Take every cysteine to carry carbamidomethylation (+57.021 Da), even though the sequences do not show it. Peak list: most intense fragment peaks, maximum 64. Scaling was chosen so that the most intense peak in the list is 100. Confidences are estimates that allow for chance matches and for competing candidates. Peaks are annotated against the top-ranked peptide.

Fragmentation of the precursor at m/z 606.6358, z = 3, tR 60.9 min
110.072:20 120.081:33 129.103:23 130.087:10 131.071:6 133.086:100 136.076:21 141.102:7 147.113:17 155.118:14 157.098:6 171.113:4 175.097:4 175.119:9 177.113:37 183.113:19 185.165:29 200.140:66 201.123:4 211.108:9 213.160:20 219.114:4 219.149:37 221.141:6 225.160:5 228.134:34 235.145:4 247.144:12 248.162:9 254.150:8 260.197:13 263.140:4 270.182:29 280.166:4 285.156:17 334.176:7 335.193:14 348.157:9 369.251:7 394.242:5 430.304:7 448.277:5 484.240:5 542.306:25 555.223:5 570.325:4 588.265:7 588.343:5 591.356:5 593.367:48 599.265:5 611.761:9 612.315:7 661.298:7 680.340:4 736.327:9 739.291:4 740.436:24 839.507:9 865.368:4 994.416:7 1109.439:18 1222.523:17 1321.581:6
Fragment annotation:
m/z 110.07: imm(H)
m/z 129.10: y1-H2O
m/z 130.09: y1-NH3
m/z 136.08: imm(Y)
m/z 147.11: y1
m/z 200.14: a2
m/z 211.11: b2-NH3
m/z 228.13: b2
m/z 270.18: internal-LGV
m/z 285.16: b3
m/z 369.25: internal-GVIV
m/z 484.24: y4
m/z 555.22: y9^2+
m/z 599.27: y5
m/z 611.76: y10^2+
m/z 661.30: y11^2+
m/z 736.33: y6
m/z 865.37: y7
m/z 994.42: y8
m/z 1109.44: y9
m/z 1222.52: y10
m/z 1321.58: y11
ID: NLGVIVIDEEHDSSYK, almost certain
Modifications: none
Calculated mass: 1816.8843 Da
Precursor error: +0.7 ppm
Bonds covered: 11 of 15
Precursor neutral mass: 1816.886 Da

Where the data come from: Proteolysis was carried out with trypsin. Fragmentation by HCD; spectra measured on Q Exactive HF.